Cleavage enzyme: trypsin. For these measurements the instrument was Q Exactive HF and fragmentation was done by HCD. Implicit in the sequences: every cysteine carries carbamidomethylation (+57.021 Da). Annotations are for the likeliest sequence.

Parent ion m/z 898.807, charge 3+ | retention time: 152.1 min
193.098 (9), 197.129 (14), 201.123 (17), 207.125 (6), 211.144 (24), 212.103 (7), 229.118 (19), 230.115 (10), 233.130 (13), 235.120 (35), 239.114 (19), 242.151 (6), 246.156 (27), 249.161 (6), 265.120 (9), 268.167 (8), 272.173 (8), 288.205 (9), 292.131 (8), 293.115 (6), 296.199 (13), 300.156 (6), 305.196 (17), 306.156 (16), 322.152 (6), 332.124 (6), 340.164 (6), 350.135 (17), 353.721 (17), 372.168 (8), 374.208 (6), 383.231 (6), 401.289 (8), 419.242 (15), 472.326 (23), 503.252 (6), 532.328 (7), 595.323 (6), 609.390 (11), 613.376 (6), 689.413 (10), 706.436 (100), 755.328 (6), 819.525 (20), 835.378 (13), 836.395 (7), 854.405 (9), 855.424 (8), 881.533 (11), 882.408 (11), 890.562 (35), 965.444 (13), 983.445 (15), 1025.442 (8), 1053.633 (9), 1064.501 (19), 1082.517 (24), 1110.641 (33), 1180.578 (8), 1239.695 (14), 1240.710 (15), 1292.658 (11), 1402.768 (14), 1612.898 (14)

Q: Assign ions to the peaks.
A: y2 +LR 288.205 | y3 +I 401.289 | y4 +A 472.326 | y5 +H 609.390 | y5(2+) 305.196 | y6 +P 706.436 | y6(2+) 353.721 | y7 +L 819.525 | y8 +A 890.562 | y9 +Y 1053.633 | y10 +G 1110.641 | y11 +E 1239.695 | y12 +Y 1402.768 | y14 +PI 1612.898 | b2 +LD 229.118 | b9 882.408 | b10 +T 983.445 | b11 +V 1082.517 | b13 +PI 1292.658 | y6-NH3 689.413 | b10-H2O 965.444 | b11-H2O 1064.501 | a2 201.123 | a9 854.405 | VP internal 197.129 | PH-CO internal 207.125 | PI internal 211.144 | PH internal 235.120 | TH internal 239.114 | YE-CO internal 265.120 | GYA internal 292.131 | YE internal 293.115 | PHA internal 306.156 | THT-H2O internal 322.152 | YEG-H2O internal 332.124 | THT internal 340.164 | YEG internal 350.135 | PIY internal 374.208 | ALPH internal 419.242 | PIYE internal 503.252 | PHAIL internal 532.328

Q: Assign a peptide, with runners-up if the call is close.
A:
#1 LDSGDGVTHTVPIYEGYALPHAILR (high)

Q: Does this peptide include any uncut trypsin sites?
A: No, none.